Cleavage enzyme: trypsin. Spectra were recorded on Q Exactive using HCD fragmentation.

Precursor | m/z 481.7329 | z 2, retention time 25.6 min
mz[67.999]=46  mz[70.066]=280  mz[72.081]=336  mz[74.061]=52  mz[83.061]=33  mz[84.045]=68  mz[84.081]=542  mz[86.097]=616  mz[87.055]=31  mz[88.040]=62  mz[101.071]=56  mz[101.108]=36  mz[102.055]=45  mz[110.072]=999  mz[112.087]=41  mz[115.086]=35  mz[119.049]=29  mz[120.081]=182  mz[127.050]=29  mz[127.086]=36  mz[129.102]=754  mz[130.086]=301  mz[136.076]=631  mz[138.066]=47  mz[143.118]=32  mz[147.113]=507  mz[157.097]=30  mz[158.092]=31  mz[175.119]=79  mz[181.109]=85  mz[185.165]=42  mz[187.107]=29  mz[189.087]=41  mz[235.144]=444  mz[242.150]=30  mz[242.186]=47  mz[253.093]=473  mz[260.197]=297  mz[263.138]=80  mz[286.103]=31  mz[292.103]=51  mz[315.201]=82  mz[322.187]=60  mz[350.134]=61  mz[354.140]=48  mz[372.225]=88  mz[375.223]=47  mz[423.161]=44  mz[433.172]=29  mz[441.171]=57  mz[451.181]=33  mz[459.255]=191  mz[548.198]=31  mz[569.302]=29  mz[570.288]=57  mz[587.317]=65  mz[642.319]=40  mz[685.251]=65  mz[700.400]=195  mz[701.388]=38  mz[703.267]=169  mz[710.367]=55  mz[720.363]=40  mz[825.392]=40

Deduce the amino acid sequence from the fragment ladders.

A precursor at m/z 481.7329 with charge 2+ means a neutral mass of 961.451 Da.

Here is the y series, read from the C-terminus and starting from water plus a proton (19.018):
y1 147.113: +128.095 = K
y2 260.197: +113.084 = L/I
y3 375.223: +115.026 = D
y? 710.367: +335.144 = unidentified residues
y? 825.392: +115.025 = D
Difference between MH+ and the last y ion: 137.07 = H

Start at 1.007 (a proton) and follow the b series from the N-terminus:
b2 253.093: +252.086 = tentatively D + H, order unknown
b3 354.140: +101.047 = T
b4 441.171: +87.031 = S
b6 703.267: +262.096 = tentatively D + F, or M + M, order unknown
How far from the last b ion to MH+ minus water? 241.18 = tentatively K + L/I, order unknown

Given the precursor mass, the b ion at 441.171 and the y ion at 375.223 break bonds that are 147.07 apart: F

The match is HDTSFDLK (calculated mass 961.451 Da). These steps cannot tell L from I.

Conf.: very strong, 99%
Peak identities: 74.061 [imm(T)] | 84.081 [imm(K-NH3)] | 86.097 [imm(L/I)] | 88.040 [imm(D)] | 101.108 [imm(K)] | 110.072 [imm(H)] | 120.081 [imm(F)] | 129.102 [y1-H2O] | 130.086 [y1-NH3] | 147.113 [y1] | 189.087 [internal TS] | 242.186 [y2-H2O] | 253.093 [b2] | 260.197 [y2] | 350.134 [internal SFD] | 354.140 [b3] | 375.223 [y3] | 423.161 [b4-H2O] | 441.171 [b4] | 451.181 [internal DTSF] | 685.251 [b6-H2O] | 703.267 [b6] | 710.367 [y6] | 825.392 [y7]